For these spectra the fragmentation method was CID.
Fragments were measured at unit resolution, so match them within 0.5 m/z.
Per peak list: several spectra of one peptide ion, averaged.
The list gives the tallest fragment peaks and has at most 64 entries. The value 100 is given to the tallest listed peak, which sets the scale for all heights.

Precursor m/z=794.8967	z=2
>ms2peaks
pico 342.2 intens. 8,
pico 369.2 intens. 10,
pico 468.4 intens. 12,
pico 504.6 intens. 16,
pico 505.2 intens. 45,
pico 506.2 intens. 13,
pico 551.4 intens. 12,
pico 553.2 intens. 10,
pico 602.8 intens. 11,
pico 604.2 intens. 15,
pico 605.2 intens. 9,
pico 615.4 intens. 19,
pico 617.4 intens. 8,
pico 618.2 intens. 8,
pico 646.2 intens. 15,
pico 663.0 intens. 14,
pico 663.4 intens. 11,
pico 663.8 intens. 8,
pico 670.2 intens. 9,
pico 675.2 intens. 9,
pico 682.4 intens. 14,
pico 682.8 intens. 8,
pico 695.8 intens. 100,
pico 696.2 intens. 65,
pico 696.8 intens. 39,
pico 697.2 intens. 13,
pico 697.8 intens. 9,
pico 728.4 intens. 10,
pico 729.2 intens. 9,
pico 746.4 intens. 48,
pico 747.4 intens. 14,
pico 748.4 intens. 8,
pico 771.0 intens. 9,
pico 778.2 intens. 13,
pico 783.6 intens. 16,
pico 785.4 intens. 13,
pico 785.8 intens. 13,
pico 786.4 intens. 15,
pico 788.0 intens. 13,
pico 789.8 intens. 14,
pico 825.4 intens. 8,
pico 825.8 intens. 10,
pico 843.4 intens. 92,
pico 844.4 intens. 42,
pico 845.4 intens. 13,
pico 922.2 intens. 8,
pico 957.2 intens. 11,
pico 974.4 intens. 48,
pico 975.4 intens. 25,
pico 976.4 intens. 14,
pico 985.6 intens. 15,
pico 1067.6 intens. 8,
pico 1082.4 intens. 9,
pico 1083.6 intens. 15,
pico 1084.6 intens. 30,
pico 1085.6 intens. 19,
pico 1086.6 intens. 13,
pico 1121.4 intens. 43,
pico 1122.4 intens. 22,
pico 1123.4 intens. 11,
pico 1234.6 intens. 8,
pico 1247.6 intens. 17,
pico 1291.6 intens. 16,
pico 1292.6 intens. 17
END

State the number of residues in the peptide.
A total of 15 residues.

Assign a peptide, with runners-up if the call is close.
VVVGLM[+15.9949]MPAAVYDAH
Reliability: firm, 99%

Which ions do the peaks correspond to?
m/z 342.2: y3 +DAH
m/z 505.2: y4 +Y
m/z 604.2: y5 +V
m/z 675.2: y6 +A
m/z 843.4: y8 +PA
m/z 974.4: y9 +M
m/z 1121.4: y10 +M[+15.9949]
m/z 1234.6: y11 +L
m/z 1291.6: y12 +G
m/z 695.8: y13(2+) +V
m/z 468.4: b5
m/z 615.4: b6 +M[+15.9949]
m/z 985.6: b10
m/z 1084.6: b11 +V
m/z 1247.6: b12 +Y
m/z 728.4: b7-H2O
m/z 746.4: y7 or b7
m/z 785.8: p-H2O(2+)
m/z 506.2: y4+i
m/z 844.4: y8+i
m/z 975.4: y9+i
m/z 1085.6: b11+i
m/z 1122.4: y10+i

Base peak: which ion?
m/z 695.8 is assigned as y13(2+), that is, the last 13 residues (VGLMMPAAVYDAH), charge 2+.

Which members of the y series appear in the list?
y3, y4, y5, y6, y8, y9, y10, y11, y12 and y13.